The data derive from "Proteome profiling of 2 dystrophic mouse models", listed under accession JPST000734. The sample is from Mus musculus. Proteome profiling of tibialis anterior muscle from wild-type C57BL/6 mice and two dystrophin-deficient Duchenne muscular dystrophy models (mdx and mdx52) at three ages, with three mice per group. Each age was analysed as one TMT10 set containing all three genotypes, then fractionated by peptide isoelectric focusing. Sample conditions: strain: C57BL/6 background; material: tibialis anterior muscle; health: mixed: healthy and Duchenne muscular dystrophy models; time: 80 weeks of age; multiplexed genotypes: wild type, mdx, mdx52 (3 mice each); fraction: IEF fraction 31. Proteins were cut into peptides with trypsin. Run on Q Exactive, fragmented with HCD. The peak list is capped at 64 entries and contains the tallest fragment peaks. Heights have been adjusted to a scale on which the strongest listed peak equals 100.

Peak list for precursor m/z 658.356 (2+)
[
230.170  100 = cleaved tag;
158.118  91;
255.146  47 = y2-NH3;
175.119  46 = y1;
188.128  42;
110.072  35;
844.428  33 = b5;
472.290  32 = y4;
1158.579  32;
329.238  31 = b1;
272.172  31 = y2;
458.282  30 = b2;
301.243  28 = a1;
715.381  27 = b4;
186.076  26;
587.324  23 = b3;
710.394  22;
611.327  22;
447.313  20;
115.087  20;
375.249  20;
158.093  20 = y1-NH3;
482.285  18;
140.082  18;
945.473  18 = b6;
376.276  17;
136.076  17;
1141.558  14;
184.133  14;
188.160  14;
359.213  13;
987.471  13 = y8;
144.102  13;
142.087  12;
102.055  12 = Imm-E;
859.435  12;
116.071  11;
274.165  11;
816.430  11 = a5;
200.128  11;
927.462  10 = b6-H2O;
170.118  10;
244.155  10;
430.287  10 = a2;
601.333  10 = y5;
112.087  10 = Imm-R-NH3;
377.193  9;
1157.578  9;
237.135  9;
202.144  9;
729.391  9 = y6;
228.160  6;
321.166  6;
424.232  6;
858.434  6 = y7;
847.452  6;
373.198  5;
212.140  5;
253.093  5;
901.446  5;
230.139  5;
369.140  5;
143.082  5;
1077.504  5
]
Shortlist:
* [TMT6plex]-VEEQETVPR (0.99)
PTMs: a TMT 6/10/11-plex tag on the N-terminus
Elemental formula: C53[13C]4H95N14[15N]O20
Intensity explained: 46%
Bonds covered: 8 of 8
Protein: Immunoglobulin superfamily member 10 (Igsf10, Q3V1M1)
Position in protein: 1905-1913
Observed mass: 1314.697 Da
Order taken from the database: none